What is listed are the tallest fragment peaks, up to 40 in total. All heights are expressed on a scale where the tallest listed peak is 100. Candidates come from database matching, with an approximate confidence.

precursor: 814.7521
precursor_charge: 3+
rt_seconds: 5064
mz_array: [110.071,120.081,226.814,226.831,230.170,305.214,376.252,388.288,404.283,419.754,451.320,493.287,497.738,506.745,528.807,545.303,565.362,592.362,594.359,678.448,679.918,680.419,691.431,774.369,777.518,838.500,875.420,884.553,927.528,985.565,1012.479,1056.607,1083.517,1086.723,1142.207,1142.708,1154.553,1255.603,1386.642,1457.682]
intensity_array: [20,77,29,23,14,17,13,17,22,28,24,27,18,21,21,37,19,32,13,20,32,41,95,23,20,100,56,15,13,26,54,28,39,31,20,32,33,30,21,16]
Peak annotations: 110.07 H immonium; 120.08 F immonium; 305.21 intact tag; 404.28 b1; 497.74 y8-H2O²⁺; 506.75 y8²⁺; 545.30 y4; 592.36 b3; 691.43 b4; 774.37 y6; 838.50 b5; 875.42 y7; 985.57 b6; 1012.48 y8; 1056.61 b7; 1083.52 y9; 1154.55 y10; 1255.60 y11; 1386.64 y12; 1457.68 y13
Peptide: (+304.21)-VTSVFFAMTAAHTNDELQR, probability 99%
Modifications: a TMTpro tag on the N-terminus | Formula: C101[13C]7H169N27[15N]2O33S | Calculated mass: 2441.2334 Da | Stretches of unproven order: T2-S3, N14-D15, E16-R19

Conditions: Protease used: trypsin. Instrument used: Orbitrap Fusion Lumos.